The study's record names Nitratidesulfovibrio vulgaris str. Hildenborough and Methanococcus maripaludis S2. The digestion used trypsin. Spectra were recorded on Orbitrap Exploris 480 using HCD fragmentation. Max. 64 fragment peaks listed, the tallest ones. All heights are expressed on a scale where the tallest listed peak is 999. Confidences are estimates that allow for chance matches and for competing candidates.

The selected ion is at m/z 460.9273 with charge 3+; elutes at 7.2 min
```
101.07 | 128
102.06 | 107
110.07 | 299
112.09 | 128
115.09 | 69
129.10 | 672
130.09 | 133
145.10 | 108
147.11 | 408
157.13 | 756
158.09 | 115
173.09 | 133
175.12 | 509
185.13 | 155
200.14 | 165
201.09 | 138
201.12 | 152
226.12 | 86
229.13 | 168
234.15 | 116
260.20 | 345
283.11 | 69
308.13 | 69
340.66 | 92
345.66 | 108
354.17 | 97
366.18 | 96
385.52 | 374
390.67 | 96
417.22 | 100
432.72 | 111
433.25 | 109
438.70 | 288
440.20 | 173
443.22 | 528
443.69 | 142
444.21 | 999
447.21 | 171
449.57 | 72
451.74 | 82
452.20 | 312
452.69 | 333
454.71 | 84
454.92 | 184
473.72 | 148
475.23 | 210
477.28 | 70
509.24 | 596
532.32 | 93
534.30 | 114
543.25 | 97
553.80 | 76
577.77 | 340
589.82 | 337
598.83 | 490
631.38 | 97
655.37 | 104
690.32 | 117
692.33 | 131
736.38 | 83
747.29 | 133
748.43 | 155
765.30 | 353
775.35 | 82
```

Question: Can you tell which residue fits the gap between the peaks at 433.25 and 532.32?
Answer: With a residue mass of 99.07, valine (V) matches the gap of 99.07.

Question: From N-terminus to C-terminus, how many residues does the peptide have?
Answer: Length: 13 residues.

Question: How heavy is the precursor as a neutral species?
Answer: First m/z − 1.00728, then × 3: 1379.760 Da.

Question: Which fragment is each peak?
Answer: 157.13 is a2; 129.10 is y1-H2O; 598.83 is y11++; 147.11 is y1; 589.82 is y11-H2O++; 110.07 is H immonium; 454.92 is precursor-H2O+++; 185.13 is b2; 130.09 is y1-NH3; 534.30 is y10++; 433.25 is y4; 102.06 is E immonium; 655.37 is y12++; 631.38 is y6; 532.32 is y5; 477.28 is y9++

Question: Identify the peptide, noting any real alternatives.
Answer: AIENGKHVVTANK, near certain, 99%